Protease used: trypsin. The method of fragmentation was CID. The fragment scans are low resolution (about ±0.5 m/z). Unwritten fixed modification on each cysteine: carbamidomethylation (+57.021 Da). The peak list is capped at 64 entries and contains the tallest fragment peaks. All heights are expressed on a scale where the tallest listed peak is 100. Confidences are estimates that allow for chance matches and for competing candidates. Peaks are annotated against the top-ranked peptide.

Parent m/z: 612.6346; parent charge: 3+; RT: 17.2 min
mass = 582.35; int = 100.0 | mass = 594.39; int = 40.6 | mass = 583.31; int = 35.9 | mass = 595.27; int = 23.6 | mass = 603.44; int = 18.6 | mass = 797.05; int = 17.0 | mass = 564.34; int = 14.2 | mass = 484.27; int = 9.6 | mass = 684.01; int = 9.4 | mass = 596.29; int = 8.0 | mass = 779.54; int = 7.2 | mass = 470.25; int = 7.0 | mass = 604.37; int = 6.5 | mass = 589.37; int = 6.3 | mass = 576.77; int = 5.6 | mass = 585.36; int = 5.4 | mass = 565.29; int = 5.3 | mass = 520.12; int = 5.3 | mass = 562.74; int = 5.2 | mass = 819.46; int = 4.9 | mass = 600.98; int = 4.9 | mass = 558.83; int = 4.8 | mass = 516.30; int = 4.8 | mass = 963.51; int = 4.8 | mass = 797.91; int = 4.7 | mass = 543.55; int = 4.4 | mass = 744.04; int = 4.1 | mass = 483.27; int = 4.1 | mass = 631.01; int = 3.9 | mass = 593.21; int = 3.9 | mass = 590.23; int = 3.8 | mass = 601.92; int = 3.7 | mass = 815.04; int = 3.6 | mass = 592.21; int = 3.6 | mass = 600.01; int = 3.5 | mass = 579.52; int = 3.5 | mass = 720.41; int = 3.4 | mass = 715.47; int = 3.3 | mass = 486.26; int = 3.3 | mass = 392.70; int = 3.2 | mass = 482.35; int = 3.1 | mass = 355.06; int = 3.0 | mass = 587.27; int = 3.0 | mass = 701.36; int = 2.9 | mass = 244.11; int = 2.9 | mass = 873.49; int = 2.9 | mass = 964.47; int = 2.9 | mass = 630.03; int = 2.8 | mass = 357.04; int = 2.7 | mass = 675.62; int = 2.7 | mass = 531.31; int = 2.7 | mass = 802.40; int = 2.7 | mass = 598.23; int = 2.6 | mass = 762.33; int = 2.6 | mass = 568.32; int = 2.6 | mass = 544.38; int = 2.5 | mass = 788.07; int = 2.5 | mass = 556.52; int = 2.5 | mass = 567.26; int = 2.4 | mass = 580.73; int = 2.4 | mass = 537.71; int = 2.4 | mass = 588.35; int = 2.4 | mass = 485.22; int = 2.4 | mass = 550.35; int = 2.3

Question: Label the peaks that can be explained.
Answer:
* 797.05 = b14++
* 564.34 = b15+++
* 684.01 = b12++
* 470.25 = y4
* 963.51 = y8
* 720.41 = y6
* 486.26 = b4
* 587.27 = b5
* 701.36 = b6
* 873.49 = b8
* 964.47 = y8 isotope
* 802.40 = b7

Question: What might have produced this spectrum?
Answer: RDVDTNTANEIHPEPK (0.99)

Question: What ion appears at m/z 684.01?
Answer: Peak at m/z 684.01, assigned b12++: the first 12 residues (RDVDTNTANEIH), charge 2+.

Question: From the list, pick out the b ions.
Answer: b4, b5, b6, b7, b8, b12, b14 and b15.

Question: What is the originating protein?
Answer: RCC1-like domain-containing protein (CHLRE_12g498450v5, A8JGJ7), residues 418 to 433.

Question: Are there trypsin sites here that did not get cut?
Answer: Number missed: 1, directly after R1.